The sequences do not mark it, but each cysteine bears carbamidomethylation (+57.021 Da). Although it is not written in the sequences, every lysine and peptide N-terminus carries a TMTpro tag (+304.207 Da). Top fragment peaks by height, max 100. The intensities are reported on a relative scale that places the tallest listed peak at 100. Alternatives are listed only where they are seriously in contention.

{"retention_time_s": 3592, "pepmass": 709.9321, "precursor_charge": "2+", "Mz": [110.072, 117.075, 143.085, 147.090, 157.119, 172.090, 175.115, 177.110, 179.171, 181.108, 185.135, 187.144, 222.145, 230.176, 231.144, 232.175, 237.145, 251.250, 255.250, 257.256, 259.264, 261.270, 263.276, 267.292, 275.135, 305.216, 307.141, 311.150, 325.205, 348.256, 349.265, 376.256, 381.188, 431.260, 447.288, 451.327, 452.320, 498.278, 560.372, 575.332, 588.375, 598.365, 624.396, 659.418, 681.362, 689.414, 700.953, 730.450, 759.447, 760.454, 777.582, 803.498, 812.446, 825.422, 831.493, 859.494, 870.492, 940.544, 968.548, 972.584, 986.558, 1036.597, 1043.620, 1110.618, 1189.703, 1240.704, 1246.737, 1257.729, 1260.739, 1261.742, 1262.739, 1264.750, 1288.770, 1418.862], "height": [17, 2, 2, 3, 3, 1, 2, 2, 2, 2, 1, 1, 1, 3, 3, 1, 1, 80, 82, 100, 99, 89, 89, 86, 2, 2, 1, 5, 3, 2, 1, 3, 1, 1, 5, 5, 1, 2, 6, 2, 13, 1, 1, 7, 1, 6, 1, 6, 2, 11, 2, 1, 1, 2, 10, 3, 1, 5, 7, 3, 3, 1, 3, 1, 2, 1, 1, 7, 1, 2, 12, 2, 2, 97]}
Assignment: AALEAAHK [fairly high]
Share of listed intensity explained: 22%
Bond coverage: 7 of 7
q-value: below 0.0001
Measured neutral mass: 1417.850 Da
Ion assignments:
110.072  Imm-H
305.216  cleaved tag
348.256  a1
376.256  b1
447.288  b2
451.327  y1
560.372  b3
588.375  y2
659.418  y3
689.414  b4
730.450  y4
760.454  b5
803.498  a6
831.493  b6
859.494  y5
968.548  b7
972.584  y6
1043.620  y7
1418.862  prec

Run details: The sample analysed here came from Cricetulus griseus. The sample: run type: fraction series; strain: CHO-K1 GS; material: cells; extract: tryptic peptides, high pH reversed-phase fraction; fraction: fraction 3. The protease used was trypsin. The peptides were measured on timsTOF Pro.